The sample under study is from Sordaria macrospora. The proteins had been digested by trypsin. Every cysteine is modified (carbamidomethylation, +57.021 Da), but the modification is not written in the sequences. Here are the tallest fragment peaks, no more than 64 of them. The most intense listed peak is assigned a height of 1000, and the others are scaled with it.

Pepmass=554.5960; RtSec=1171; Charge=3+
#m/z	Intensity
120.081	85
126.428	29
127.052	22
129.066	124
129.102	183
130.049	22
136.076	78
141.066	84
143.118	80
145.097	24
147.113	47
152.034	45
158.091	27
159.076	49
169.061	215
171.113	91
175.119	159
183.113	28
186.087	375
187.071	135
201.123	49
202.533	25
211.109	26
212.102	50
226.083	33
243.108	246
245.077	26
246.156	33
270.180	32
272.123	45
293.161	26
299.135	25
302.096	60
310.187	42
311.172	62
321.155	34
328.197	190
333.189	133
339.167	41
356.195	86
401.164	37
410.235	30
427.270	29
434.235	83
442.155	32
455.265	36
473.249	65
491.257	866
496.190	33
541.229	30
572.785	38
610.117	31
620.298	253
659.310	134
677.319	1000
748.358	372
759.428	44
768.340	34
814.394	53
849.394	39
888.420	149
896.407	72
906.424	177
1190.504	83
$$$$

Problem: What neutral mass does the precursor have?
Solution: M = (m/z − 1.00728) × 3 = 1660.766 Da.

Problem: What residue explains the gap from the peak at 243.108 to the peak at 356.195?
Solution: The gap is 113.087, which matches leucine or isoleucine (L/I), residue mass 113.084.

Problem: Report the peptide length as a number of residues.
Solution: 18 amino acid residues.

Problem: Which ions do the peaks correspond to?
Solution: y1+ at 175.119 | y2+ at 246.156 | y3+ at 333.189 | y4+ at 434.235 | y5+ at 491.257 | y6+ at 620.298 | y7+ at 677.319 | y7++ at 339.167 | y8+ at 748.358 | y9+ at 849.394 | y10+ at 906.424 | b2+ at 186.087 | b3+ at 243.108 | b4+ at 356.195 | b5+ at 455.265 | y5-H2O+ at 473.249 | y7-H2O+ at 659.310 | y10-H2O+ at 888.420 | y13-NH3+ at 1190.504 | b2-NH3+ at 169.061 | b3-NH3+ at 226.083 | b10-H2O+ at 896.407 | a2+ at 158.091 | a4+ at 328.197 | internal AG at 129.066 | internal GT-H2O at 141.066 | internal GI-CO at 143.118 | internal GT at 159.076 | internal GI at 171.113 | internal EG at 187.071 | internal DE at 245.077 | internal GIV at 270.180 | internal VGD at 272.123 | internal GDE at 302.096 | internal VGDE at 401.164

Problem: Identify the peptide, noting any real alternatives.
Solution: {"GQGIVGDEGTAGEGTSAR": 0.99}

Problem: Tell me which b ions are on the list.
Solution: b2, b3, b4 and b5.

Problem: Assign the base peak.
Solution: m/z 677.319 represents y7+, namely the last 7 residues (GEGTSAR), charge 1+.